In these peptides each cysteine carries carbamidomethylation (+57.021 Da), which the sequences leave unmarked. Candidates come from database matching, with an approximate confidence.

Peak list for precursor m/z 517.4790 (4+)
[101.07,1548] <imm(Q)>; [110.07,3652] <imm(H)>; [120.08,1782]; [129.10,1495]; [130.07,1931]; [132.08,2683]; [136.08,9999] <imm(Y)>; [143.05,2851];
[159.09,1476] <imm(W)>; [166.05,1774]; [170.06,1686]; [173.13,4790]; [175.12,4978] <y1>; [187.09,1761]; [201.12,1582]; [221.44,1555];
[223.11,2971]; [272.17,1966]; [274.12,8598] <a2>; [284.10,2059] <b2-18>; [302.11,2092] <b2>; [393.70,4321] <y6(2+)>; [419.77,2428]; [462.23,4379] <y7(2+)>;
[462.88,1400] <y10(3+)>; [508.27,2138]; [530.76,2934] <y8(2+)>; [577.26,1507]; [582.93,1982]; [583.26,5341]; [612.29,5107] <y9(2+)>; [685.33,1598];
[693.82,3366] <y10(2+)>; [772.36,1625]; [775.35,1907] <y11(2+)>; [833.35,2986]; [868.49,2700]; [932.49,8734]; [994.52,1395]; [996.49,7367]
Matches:
  DWQSYYYHHPQDRDR isolated at M+1, probability 0.90
Cleavages seen: 8 of 14
Taxon: Homo sapiens
Measured neutral mass: 2065.887 Da (M+1 peak)
Stretches of unproven order: D1-W2, Q3-S4, P10-D14

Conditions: The specimen is from Homo sapiens. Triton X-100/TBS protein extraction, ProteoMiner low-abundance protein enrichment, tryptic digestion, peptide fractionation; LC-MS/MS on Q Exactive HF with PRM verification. Digestion protease: trypsin. Spectra were acquired by HCD fragmentation.